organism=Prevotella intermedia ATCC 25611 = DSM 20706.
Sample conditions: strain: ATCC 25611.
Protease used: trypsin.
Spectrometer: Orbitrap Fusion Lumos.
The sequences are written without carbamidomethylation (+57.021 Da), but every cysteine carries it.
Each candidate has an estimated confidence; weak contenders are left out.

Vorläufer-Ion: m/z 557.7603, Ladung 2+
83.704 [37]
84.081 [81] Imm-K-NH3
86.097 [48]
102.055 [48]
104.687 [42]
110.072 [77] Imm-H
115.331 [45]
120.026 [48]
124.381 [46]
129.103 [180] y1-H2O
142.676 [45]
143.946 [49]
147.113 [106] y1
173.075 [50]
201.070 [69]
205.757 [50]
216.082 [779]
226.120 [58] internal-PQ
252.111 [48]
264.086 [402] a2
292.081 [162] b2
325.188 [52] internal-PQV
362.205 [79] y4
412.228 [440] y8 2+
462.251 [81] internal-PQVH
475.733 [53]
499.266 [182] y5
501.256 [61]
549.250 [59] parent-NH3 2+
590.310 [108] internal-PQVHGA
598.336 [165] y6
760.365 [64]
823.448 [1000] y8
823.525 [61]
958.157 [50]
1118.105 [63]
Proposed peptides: {"CMPQVHGASK": "99%"}
Mods: only the fixed ones; Chemical formula: C45H75N15O14S2; Intensity explained: 65%; Cleavages seen: 5 of 9; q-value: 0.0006; Stretches of unproven order: C1-M2, P3-Q4, G7-S9